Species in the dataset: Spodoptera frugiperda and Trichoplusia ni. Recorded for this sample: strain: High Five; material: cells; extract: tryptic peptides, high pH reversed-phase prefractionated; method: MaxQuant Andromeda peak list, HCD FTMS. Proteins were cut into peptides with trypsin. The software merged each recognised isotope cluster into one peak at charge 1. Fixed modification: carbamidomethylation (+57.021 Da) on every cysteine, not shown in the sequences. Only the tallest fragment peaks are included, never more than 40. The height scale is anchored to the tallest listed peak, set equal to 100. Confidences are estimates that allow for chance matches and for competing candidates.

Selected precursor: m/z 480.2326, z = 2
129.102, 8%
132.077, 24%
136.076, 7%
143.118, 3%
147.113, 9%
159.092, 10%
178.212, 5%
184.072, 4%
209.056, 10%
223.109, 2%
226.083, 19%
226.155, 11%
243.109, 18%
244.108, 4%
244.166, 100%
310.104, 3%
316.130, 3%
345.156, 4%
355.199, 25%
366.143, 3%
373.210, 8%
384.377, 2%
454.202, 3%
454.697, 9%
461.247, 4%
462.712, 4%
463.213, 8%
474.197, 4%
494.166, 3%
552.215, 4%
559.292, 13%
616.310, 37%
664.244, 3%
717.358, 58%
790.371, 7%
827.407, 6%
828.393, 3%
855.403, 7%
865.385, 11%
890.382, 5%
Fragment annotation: y1 +K 147.113 | y2 +P 244.166 | y3 +E 373.210 | y4 +W 559.292 | y5 +G 616.310 | y6 +T 717.358 | b2 +NQ 243.109 | y1-H2O 129.102 | y2-H2O 226.155 | y3-H2O 355.199 | y7-H2O 827.407 | y7-NH3 828.393 | b2-NH3 226.083 | internal GW 244.108 | internal WE 316.130 | internal TGW 345.156 | internal TGWE 474.197 | Imm-W 159.092
Leading candidate: NQTGWEPK
Est. probability: 99%
PTMs: none
Formula: C42H62N12O14
Precursor mass error: -0.2 ppm
Backbone bonds with an ion: 6 of 7